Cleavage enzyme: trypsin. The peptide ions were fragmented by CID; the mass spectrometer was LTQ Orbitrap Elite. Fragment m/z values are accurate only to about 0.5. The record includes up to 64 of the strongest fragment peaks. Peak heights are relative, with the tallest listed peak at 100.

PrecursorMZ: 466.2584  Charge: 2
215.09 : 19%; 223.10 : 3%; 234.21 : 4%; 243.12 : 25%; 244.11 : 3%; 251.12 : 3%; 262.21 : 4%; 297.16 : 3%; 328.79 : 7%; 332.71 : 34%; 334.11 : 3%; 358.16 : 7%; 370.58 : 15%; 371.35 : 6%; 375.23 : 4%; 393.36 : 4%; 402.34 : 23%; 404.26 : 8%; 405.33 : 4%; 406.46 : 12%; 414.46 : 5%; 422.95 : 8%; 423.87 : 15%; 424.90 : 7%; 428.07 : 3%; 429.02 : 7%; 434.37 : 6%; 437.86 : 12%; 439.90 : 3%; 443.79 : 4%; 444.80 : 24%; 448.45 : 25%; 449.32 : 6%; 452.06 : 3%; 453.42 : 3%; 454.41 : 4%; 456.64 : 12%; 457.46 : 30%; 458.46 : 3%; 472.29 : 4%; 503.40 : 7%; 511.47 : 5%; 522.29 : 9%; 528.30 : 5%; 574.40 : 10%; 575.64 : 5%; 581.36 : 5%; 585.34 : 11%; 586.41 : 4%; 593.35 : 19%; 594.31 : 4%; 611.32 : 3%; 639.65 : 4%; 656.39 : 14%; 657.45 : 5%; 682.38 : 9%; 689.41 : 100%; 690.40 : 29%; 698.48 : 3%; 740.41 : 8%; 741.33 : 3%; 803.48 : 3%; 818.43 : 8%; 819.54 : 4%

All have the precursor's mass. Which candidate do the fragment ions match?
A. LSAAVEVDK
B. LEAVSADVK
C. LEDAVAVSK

Chosen: C (LEDAVAVSK).

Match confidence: very high, 99%
Annotated peaks:
| m/z | ion |
|---|---|
| 215.09 | a2 |
| 234.21 | y2 |
| 243.12 | b2 |
| 358.16 | b3 |
| 404.26 | y4 |
| 457.46 | p-H2O²⁺ |
| 503.40 | y5 |
| 528.30 | b5 |
| 574.40 | y6 |
| 581.36 | b6-H2O |
| 689.41 | y7 |
| 690.40 | y7 M+1 |
| 698.48 | b7 |
| 818.43 | y8 |
| 819.54 | y8 M+1 |